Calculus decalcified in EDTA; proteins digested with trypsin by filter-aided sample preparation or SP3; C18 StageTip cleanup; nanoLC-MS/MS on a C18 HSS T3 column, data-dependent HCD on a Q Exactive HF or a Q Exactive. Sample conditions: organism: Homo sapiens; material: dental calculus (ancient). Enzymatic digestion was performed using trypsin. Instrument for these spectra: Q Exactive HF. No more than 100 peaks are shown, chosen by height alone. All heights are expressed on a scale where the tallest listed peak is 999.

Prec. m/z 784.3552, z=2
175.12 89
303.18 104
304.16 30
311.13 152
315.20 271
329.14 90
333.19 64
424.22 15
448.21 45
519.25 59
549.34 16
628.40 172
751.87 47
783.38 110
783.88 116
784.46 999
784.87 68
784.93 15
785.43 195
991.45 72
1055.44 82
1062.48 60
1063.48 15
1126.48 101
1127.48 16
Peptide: EAQLAM(ox)EM(ox)IADTGR (prob. 99%)
Mass error: -3.8 ppm
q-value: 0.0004
Order not shown by the fragments: E1-Q3, M6-I9, T12-G13
Matched peaks: 175.12 y1, 311.13 b3-H2O, 329.14 b3, 333.19 y3, 424.22 b4-H2O, 448.21 y4, 519.25 y5, 991.45 y9-CH4SO, 1055.44 y9, 1062.48 y10-CH4SO, 1063.48 y10-CH4SO M+1, 1126.48 y10, 1127.48 y10 M+1